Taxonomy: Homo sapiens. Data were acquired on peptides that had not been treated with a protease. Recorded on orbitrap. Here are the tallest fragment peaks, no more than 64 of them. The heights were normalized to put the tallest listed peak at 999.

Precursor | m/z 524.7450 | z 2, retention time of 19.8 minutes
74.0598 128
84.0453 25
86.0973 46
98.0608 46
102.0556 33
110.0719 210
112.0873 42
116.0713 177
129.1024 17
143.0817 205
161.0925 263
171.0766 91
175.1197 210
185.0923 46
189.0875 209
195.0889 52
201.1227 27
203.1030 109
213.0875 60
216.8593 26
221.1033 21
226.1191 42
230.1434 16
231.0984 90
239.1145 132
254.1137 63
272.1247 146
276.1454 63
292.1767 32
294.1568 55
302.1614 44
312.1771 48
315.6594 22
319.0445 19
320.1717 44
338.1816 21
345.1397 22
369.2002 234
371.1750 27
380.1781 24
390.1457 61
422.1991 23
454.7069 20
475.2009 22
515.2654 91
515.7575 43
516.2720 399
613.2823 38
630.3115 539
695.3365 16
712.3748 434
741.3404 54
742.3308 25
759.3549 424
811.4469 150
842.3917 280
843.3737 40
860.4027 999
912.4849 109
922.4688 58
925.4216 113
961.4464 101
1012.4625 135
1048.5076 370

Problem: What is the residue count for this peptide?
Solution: Residue count: 9.

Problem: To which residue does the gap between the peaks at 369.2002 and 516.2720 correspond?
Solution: The gap equals 147.0718 and corresponds to phenylalanine (F), which has a residue mass of 147.0684.

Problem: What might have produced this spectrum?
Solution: STTENFGHR
Confidence: 99%

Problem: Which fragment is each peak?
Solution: 860.4027 (y7), 630.3115 (y5), 759.3549 (y6), 516.2720 (y4), 842.3917 (y7-H2O), 161.0925 (a2), 369.2002 (y3), 175.1197 (y1), 110.0719 (imm H), 189.0875 (b2), 272.1247 (b3-H2O), 74.0598 (imm T), 203.1030 (int(TT)), 961.4464 (y8), 171.0766 (b2-H2O), 231.0984 (int(TE)), 213.0875 (int(TE-H2O)), 741.3404 (y6-H2O), 195.0889 (int(GH)), 312.1771 (y2), 185.0923 (int(TT-H2O)), 112.0873 (imm R-NH3), 843.3737 (y7-NH3), 613.2823 (y5-NH3), 102.0556 (imm E), 371.1750 (y6-H2O++), 742.3308 (y6-NH3), 84.0453 (imm E-H2O), 380.1781 (y6++), 345.1397 (int(TEN)), 315.6594 (y5++)